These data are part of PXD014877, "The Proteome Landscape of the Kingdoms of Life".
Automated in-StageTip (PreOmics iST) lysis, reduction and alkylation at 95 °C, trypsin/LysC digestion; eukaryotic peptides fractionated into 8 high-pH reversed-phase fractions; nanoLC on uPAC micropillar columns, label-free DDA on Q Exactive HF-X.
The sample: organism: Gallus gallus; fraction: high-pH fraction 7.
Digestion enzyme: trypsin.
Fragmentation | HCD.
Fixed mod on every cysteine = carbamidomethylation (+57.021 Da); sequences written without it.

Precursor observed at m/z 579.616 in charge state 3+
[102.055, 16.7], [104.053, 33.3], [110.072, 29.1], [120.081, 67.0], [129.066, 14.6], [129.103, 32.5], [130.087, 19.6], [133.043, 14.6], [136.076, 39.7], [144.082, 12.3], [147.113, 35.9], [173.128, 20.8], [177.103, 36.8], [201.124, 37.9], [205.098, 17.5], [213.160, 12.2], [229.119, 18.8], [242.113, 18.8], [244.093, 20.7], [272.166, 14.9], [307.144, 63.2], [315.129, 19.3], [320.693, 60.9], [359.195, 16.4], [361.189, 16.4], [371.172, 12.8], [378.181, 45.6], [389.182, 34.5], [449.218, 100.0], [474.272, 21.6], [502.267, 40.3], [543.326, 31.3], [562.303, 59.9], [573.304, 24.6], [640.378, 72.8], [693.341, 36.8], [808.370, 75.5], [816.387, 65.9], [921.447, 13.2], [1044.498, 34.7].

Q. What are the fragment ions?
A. 104.053 -> imm M; 120.081 -> imm F; 129.066 -> int(AG); 129.103 -> y1-H2O; 130.087 -> y1-NH3; 133.043 -> imm C(cam); 147.113 -> y1; 201.124 -> int(DI-CO); 229.119 -> int(DI); 242.113 -> b3; 244.093 -> int(GAD); 307.144 -> y2; 315.129 -> int(AGAD); 361.189 -> a4; 371.172 -> b4-H2O; 378.181 -> y3; 389.182 -> b4; 449.218 -> y4; 474.272 -> a5; 502.267 -> b5; 562.303 -> y5; 573.304 -> b6; 693.341 -> y6; 808.370 -> y7; 816.387 -> b9; 921.447 -> y8; 1044.498 -> b11

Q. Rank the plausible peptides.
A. PGSFIAGADIDMIAACK (confidence 99%)

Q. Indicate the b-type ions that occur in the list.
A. b3, b4, b5, b6, b9 and b11.

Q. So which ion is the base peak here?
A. m/z: 449.218 | Ion: y4 | Description: the last 4 residues (AACK), charge 1+

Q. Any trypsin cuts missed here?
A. None.